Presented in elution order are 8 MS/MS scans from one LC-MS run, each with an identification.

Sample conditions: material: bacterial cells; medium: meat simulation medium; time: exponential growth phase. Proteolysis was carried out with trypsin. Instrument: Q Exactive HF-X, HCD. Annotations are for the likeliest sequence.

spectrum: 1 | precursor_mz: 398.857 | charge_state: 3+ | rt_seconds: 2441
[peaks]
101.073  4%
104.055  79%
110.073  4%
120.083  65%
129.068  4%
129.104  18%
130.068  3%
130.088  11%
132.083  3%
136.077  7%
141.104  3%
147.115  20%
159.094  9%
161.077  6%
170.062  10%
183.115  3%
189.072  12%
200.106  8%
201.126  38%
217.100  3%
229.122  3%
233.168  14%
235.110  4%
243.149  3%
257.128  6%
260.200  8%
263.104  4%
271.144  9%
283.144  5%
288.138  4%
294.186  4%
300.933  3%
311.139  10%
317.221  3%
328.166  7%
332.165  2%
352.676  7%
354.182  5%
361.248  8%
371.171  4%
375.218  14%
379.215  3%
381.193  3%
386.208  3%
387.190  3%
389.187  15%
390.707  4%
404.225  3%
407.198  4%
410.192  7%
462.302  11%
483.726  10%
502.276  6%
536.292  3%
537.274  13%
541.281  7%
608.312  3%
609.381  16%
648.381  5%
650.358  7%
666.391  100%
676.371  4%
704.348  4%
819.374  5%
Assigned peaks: {"147.115": "y1", "541.281": "y4", "271.144": "y4++", "704.348": "y5", "352.676": "y5++", "819.374": "y6", "410.192": "y6++", "483.726": "y7++", "229.122": "b2", "129.104": "y1-H2O", "130.088": "y1-NH3", "130.068": "y2-NH3++", "386.208": "y3-H2O", "387.190": "y3-NH3", "201.126": "a2", "101.073": "immonium Q", "110.073": "immonium H", "120.083": "immonium F", "136.077": "immonium Y"}
Potential peptides:
* DLFDYHQEK (confident, 99%)
Chemical formula: C54H75N13O18
Calculated monoisotopic mass: 1193.5353 Da
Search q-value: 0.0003
Neutral mass: 1193.549 Da
Residues whose order the peaks leave open: D1-L2, H6-E8

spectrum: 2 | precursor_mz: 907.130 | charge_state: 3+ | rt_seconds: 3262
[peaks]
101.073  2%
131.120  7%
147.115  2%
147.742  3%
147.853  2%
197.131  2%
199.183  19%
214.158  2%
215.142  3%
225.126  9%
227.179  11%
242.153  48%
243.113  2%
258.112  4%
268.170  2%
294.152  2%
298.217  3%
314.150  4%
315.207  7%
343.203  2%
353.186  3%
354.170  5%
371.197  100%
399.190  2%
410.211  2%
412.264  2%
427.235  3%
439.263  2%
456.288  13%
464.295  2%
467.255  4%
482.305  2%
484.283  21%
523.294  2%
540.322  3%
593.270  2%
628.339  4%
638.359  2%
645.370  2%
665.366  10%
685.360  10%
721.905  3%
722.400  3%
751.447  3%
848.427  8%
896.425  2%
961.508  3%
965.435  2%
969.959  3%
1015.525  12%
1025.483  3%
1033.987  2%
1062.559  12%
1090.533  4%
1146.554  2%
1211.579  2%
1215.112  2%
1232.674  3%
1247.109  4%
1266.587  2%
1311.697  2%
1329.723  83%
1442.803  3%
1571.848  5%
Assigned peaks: {"147.115": "y1", "294.152": "y2", "593.270": "y5", "965.435": "y9", "1266.587": "y12", "896.425": "y17++", "969.959": "y18++", "1033.987": "y19++", "1090.533": "y20++", "1211.579": "y22++", "1247.109": "y23++", "227.179": "b2", "298.217": "b3", "412.264": "b4", "540.322": "b5", "1025.483": "y19-NH3++", "1215.112": "y23-CH4SO++", "523.294": "b5-NH3", "199.183": "a2", "101.073": "immonium Q"}
Potential peptides:
* LIANQLQFGVMHTGMIDSGINANM[+15.9949]K (probable, 90%)
Chemical formula: C116H191N33O36S3
Calculated monoisotopic mass: 2718.3292 Da
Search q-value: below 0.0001
Neutral mass: 2718.368 Da
Residues whose order the peaks leave open: G9-T13, G14-I16, D17-I20, N21-N23
Apparently also in the isolation window: LQEIPGITIYGPTDPAK [z=2] - b2 242.153, y3 315.207, b3 371.197, b4 484.283, y6 628.339, b6 638.359, y7 685.360, b7 751.447, y8 848.427, y9 961.508, y10 1062.559, y12 1232.674, y13 1329.723, y14 1442.803, y15 1571.848

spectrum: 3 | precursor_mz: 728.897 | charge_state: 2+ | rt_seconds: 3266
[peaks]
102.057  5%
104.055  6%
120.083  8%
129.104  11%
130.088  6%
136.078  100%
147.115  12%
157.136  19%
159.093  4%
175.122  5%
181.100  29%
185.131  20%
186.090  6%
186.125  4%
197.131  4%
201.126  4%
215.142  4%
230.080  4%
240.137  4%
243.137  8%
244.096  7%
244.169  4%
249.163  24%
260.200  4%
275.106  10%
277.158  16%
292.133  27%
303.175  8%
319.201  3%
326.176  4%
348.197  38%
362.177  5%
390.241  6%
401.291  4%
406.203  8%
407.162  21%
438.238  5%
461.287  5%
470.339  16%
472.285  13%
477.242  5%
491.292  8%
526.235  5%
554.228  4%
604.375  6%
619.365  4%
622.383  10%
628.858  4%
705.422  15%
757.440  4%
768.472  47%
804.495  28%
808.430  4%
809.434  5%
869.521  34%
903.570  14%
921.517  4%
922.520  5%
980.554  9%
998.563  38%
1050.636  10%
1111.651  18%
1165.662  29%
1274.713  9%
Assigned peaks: {"147.115": "y1", "319.201": "y3", "390.241": "y4", "491.292": "y5", "604.375": "y6", "705.422": "y7", "804.495": "y8", "903.570": "y9", "1050.636": "y10", "1165.662": "y11", "292.133": "b2", "407.162": "b3", "554.228": "b4", "129.104": "y1-H2O", "130.088": "y1-NH3", "275.106": "b2-NH3", "526.235": "a4", "362.177": "internal DFV", "120.083": "immonium F", "136.078": "immonium Y"}
Potential peptides:
* YQDFVVTLTAATK (confident, 99%)
Chemical formula: C67H105N15O21
Calculated monoisotopic mass: 1455.7609 Da
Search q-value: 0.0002
Neutral mass: 1455.779 Da
Residues whose order the peaks leave open: Y1-Q2, A11-T12

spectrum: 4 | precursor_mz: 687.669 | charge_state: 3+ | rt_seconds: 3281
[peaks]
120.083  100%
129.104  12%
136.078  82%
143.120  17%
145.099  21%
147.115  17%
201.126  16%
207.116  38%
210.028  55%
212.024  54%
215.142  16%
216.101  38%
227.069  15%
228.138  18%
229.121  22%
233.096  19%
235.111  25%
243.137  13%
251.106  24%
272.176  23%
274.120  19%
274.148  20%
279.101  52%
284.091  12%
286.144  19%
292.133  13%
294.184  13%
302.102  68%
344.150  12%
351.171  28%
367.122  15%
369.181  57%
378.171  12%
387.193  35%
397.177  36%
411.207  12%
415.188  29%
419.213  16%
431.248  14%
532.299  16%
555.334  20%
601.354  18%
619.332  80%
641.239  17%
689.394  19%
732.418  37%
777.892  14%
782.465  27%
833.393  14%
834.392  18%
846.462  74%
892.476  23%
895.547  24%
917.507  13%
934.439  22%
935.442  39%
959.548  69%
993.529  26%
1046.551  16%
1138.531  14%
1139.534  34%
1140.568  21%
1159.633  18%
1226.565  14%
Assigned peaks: {"147.115": "y1", "294.184": "y2", "431.248": "y3", "601.354": "y5", "892.476": "y7", "993.529": "y8", "777.892": "y13++", "279.101": "b2", "378.171": "b3", "129.104": "y1-H2O", "251.106": "a2", "286.144": "internal IGD", "344.150": "internal DVE", "120.083": "immonium F", "136.078": "immonium Y"}
Potential peptides:
* YDVEIGDEFTYQGLHFK (confident, 99%)
Chemical formula: C96H133N21O30
Calculated monoisotopic mass: 2059.9527 Da
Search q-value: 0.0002
Neutral mass: 2059.985 Da
Residues whose order the peaks leave open: Y1-D2, I5-F9, Y11-Q12, G13-L14
Apparently also in the isolation window: EDGILNISLM[+15.9949]PR [z=2] - y2 272.176, b3 302.102, b4 415.188, y3 419.213, y4 532.299, y5 619.332, y6 732.418, y7 846.462, y8 959.548

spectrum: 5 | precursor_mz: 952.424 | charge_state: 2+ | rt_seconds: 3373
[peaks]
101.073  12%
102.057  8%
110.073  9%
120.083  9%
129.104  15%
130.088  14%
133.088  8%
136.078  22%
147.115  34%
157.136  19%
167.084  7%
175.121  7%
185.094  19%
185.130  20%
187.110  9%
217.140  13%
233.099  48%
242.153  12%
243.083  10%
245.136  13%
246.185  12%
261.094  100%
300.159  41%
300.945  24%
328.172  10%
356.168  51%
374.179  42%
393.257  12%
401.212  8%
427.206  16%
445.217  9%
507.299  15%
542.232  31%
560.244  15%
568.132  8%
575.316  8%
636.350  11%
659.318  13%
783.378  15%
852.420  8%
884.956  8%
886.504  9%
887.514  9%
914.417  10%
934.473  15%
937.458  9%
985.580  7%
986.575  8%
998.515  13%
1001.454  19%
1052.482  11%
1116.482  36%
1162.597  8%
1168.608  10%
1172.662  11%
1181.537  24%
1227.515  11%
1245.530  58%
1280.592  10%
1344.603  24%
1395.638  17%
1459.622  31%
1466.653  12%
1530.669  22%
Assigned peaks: {"147.115": "y1", "246.185": "y2", "393.257": "y3", "507.299": "y4", "636.350": "y5", "783.378": "y6", "914.417": "y7", "1001.454": "y8", "1116.482": "y9", "1245.530": "y10", "1344.603": "y11", "1459.622": "y12", "1530.669": "y13", "261.094": "b2", "374.179": "b3", "445.217": "b4", "560.244": "b5", "659.318": "b6", "129.104": "y1-H2O", "130.088": "y1-NH3", "937.458": "y8-CH4SO", "1052.482": "y9-CH4SO", "1181.537": "y10-CH4SO", "1227.515": "y10-H2O", "1280.592": "y11-CH4SO", "243.083": "b2-H2O", "356.168": "b3-H2O", "427.206": "b4-H2O", "542.232": "b5-H2O", "102.057": "a1", "233.099": "a2", "157.136": "internal LA-CO", "185.130": "internal LA", "217.140": "internal ML-CO", "245.136": "internal ML", "300.159": "internal LAD", "120.083": "immonium F"}
Potential peptides:
* EMLADVEDSMM[+15.9949]ENFVK (probable, 95%)
Chemical formula: C79H126N18O30S3
Calculated monoisotopic mass: 1902.8049 Da
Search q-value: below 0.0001
Source protein: HD domain-containing protein (CKN69_00415, A0A2R7ZY34)
Neutral mass: 1902.833 Da
Residues whose order the peaks leave open: E1-M2

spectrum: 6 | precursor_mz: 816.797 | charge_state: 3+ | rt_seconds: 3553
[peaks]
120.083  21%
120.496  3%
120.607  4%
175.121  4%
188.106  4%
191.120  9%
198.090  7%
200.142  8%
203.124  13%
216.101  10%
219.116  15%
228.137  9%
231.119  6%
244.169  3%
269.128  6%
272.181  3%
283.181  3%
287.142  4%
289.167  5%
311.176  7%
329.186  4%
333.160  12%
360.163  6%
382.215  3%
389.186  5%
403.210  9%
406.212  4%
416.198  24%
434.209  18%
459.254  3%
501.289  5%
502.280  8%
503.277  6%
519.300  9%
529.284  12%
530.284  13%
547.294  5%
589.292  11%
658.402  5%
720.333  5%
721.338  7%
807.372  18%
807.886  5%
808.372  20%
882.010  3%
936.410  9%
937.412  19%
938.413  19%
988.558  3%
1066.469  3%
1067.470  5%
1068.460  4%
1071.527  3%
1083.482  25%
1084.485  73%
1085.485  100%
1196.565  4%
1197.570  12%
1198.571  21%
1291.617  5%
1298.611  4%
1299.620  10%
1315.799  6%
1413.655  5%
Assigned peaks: {"244.169": "y2", "459.254": "y4", "1315.799": "y12", "658.402": "y12++", "882.010": "y16++", "988.558": "y18++", "231.119": "b2", "360.163": "b3", "203.124": "a2"}
Potential peptides:
* MVELNVYNGIPHLLTPVVTNPK (probable, 90%)
Chemical formula: C112H182N28O31S
Calculated monoisotopic mass: 2447.3247 Da
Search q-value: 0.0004
Neutral mass: 2447.369 Da
Residues whose order the peaks leave open: M1-V2, N5-V6, Y7-I10, P11-V18, T19-N20, P21-K22
Apparently also in the isolation window: FANTIFESMWNNR [z=2] - y1 175.121, b2 219.116, y2 289.167, b3 333.160, y3 403.210, b4 434.209, b5 547.294, y4 589.292, y5 720.333, y6 807.372, y7 936.410, y8 1083.482, y9 1196.565

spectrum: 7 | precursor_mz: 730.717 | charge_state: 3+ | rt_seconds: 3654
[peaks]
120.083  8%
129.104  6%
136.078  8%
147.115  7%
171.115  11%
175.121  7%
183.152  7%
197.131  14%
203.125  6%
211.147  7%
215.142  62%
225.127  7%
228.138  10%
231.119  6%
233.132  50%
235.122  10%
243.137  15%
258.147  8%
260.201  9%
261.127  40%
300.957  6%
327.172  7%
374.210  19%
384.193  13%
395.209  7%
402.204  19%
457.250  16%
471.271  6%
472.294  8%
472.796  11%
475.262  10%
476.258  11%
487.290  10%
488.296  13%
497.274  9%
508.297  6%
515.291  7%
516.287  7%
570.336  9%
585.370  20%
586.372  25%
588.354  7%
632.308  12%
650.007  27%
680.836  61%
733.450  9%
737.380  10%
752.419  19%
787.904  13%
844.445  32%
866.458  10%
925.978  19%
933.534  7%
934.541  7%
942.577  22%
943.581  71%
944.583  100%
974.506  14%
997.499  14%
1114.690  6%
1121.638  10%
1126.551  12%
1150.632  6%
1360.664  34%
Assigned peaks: {"175.121": "y1", "395.209": "y3", "508.297": "y4", "752.419": "y6", "866.458": "y7", "997.499": "y8", "1126.551": "y9", "632.308": "y10++", "1360.664": "y11", "680.836": "y11++", "737.380": "y12++", "787.904": "y13++", "844.445": "y14++", "925.978": "y15++", "974.506": "y16++", "650.007": "y16+++", "243.137": "b2", "225.127": "b2-H2O", "215.142": "a2", "374.210": "internal LPY", "475.262": "internal PYLT", "120.083": "immonium F", "136.078": "immonium Y"}
Potential peptides:
* ELPYLTLPHEMNPFLGYR (confident, 99%)
Chemical formula: C103H152N24O27S
Calculated monoisotopic mass: 2189.0979 Da
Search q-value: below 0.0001
Neutral mass: 2189.129 Da
Residues whose order the peaks leave open: E1-L2, P13-F14, G16-Y17

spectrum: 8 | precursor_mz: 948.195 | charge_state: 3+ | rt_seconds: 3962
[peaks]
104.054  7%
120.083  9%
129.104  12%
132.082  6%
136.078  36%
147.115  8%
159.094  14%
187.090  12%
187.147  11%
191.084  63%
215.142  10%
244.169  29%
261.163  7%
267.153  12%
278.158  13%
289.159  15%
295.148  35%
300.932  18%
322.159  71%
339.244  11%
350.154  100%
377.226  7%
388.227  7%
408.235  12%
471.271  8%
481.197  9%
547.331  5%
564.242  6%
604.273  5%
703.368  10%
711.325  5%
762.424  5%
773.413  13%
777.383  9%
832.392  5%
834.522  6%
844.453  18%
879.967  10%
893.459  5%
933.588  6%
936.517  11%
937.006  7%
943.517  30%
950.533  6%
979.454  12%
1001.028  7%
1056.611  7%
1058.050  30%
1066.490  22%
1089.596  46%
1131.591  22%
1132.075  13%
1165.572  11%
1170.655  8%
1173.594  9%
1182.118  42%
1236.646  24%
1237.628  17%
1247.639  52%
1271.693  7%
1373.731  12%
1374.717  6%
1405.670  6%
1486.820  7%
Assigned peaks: {"147.115": "y1", "244.169": "y2", "773.413": "y7", "844.453": "y8", "943.517": "y9", "1056.611": "y10", "1170.655": "y11", "1271.693": "y12", "295.148": "b2", "408.235": "b3", "950.533": "b17++", "129.104": "y1-H2O", "267.153": "a2", "120.083": "immonium F"}
Potential peptides:
* FFIPLKPTPVTVC[+57.0215]ATNIVASLDDVPK (probable, 90%)
Chemical formula: C132H212N30O37S
Calculated monoisotopic mass: 2841.5350 Da
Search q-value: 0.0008
Source protein: NAD-dependent epimerase/dehydratase domain-containing protein (CKN69_05875, A0A7Z8CZR3)
Neutral mass: 2841.563 Da
Residues whose order the peaks leave open: P4-A14, S20-V24
Apparently also in the isolation window: TLEEGQAVSFEVEEGNR [z=2] - b2 215.142, y5 604.273, y7 832.392, y9 1066.490, y10 1165.572